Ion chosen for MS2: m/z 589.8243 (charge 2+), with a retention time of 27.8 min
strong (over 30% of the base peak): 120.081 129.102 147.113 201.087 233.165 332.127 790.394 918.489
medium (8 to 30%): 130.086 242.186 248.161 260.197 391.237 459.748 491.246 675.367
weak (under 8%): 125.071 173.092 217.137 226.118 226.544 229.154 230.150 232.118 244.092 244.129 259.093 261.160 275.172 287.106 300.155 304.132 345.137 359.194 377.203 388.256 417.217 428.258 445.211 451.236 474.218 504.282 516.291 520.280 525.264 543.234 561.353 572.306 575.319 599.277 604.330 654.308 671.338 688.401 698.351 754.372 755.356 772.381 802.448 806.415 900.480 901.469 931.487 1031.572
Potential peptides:
1. FLKDAINETK [confident]
Elemental formula: C53H87N13O17
Monoisotopic mass: 1177.6343 Da
Explained intensity: 69%
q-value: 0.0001
Source protein: Anti-sigma factor antagonist (Ferpe_1887, H9UEJ3)
Neutral mass: 1177.634 Da
Order not fixed by the main ion series: none
Labelled peaks: 147.11 y1; 248.16 y2; 377.20 y3; 491.25 y4; 604.33 y5; 675.37 y6; 790.39 y7; 918.49 y8; 459.75 y8²⁺; 1031.57 y9; 516.29 y9²⁺; 261.16 b2; 504.28 b4; 575.32 b5; 688.40 b6; 802.45 b7; 931.49 b8; 129.10 y1-H2O; 130.09 y1-NH3; 230.15 y2-H2O; 359.19 y3-H2O; 474.22 y4-NH3; 772.38 y7-H2O; 900.48 y8-H2O; 901.47 y8-NH3; 451.24 y8-NH3²⁺; 233.17 a2; 242.19 internal-LK; 244.09 internal-NE; 244.13 internal-KD; 300.16 internal-DAI; 120.08 Imm-F

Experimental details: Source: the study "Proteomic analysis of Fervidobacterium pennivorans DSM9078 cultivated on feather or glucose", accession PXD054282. The sample is from Fervidobacterium pennivorans DSM 9078. Cleaved with trypsin. MS used: Orbitrap Exploris 480.